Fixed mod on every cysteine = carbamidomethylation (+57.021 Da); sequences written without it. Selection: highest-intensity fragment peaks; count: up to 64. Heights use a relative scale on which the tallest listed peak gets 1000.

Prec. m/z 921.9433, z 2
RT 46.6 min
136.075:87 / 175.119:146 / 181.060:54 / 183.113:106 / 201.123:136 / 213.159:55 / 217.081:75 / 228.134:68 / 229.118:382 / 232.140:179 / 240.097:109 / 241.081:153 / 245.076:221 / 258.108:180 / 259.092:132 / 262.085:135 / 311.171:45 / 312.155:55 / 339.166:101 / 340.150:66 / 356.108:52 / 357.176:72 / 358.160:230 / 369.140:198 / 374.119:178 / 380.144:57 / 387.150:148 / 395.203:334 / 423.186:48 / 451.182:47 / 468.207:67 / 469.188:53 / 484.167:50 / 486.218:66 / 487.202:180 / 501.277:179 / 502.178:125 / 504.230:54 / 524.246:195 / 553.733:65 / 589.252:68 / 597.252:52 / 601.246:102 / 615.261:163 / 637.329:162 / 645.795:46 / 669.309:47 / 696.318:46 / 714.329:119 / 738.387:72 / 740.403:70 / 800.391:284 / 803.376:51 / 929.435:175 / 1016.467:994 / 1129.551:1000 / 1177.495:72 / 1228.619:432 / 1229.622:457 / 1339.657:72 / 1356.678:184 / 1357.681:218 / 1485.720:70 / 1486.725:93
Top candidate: LDEEQVISEYLEYGR [99%]
PTMs: none; Chemical formula: C81H123N19O30; Calculated monoisotopic mass: 1841.8683 Da; Precursor mass error: +2.0 ppm; Bonds covered: 13 of 14; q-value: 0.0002; Neutral mass: 1841.872 Da; Order taken from the database: L1-D2
Fragment assignments: 136.08 Imm-Y | 175.12 y1 | 201.12 a2 | 213.16 internal-VI | 217.08 internal-SE | 228.13 internal-QV | 229.12 b2 | 232.14 y2 | 240.10 internal-EQ-H2O | 241.08 internal-EE-H2O | 245.08 internal-DE | 258.11 internal-EQ | 259.09 internal-EE | 339.17 internal-EQV-H2O | 340.15 b3-H2O | 356.11 internal-DEE-H2O | 357.18 internal-EQV | 358.16 b3 | 369.14 internal-EEQ-H2O | 374.12 internal-DEE | 380.14 internal-SEY | 387.15 internal-EEQ | 395.20 y3 | 469.19 b4-H2O | 486.22 internal-EEQV | 487.20 b4 | 502.18 internal-DEEQ | 524.25 y4 | 597.25 b5-H2O | 615.26 b5 | 637.33 y5 | 696.32 b6-H2O | 714.33 b6 | 800.39 y6 | 929.44 y7 | 1016.47 y8 | 1129.55 y9 | 1228.62 y10 | 1229.62 y10 13C | 1339.66 y11-NH3 | 1356.68 y11 | 1357.68 y11 13C | 1485.72 y12 | 1486.73 y12 13C

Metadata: Recorded for this sample: organism: SEM1b microbial consortium (Ruminiclostridium thermocellum, Coprothermobacter proteolyticus, Methanothermobacter thermautotrophicus and others); material: cells from culture; medium: spruce cellulose medium; time: 13 h. For digestion, trypsin was used. Precursors were fragmented using HCD; instrument: Q Exactive.